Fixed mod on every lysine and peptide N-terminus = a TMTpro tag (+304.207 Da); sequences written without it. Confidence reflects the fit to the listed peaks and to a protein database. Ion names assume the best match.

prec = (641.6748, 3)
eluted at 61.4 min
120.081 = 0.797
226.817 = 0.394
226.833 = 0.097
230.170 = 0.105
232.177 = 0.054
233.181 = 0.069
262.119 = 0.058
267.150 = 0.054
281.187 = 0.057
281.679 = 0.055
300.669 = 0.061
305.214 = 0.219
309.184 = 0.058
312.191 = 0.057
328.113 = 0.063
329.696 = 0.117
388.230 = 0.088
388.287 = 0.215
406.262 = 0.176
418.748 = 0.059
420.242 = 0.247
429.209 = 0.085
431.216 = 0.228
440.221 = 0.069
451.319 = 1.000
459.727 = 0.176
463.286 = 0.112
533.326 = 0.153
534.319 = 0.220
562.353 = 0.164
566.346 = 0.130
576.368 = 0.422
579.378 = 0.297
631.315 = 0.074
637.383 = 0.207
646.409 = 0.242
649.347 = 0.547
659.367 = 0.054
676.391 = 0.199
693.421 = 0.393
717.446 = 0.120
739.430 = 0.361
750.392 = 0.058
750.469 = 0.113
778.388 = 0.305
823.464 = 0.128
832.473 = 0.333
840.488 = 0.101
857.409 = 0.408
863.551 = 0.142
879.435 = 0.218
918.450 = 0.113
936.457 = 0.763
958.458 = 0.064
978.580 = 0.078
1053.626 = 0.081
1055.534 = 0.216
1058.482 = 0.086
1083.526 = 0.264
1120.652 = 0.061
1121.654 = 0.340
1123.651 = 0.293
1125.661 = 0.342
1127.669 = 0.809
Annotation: 451.319 [y1], 579.378 [y2], 693.421 [y3], 840.488 [y4], 406.262 [b1], 534.319 [b2], 649.347 [b3], 778.388 [b4], 879.435 [b5], 936.457 [b6], 1083.526 [b7], 562.353 [y2-NH3], 281.679 [y2-NH3^2], 676.391 [y3-NH3], 823.464 [y4-NH3], 918.450 [b6-H2O], 750.392 [a4], 1055.534 [a7], 262.119 [int FN], 120.081 [imm F], 305.214 [intact tag]
Matches:
#1 TQDETGFFNQK	secure
Calculated mass: 1922.0031 Da; Precursor error: -0.3 ppm; Share of listed intensity explained: 46%; Backbone bonds with an ion: 10 of 10; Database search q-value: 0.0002; Source protein: Uncharacterized protein (Bd2243, Q6MKY3)

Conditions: The sample is from Bdellovibrio bacteriovorus HD100. Recorded for this sample: strain: HD100 and K-12 MG1655; material: cell pellet; genotype: wild type; medium: Ca/HEPES buffer. enzyme=trypsin. Instrument = Orbitrap Fusion Lumos.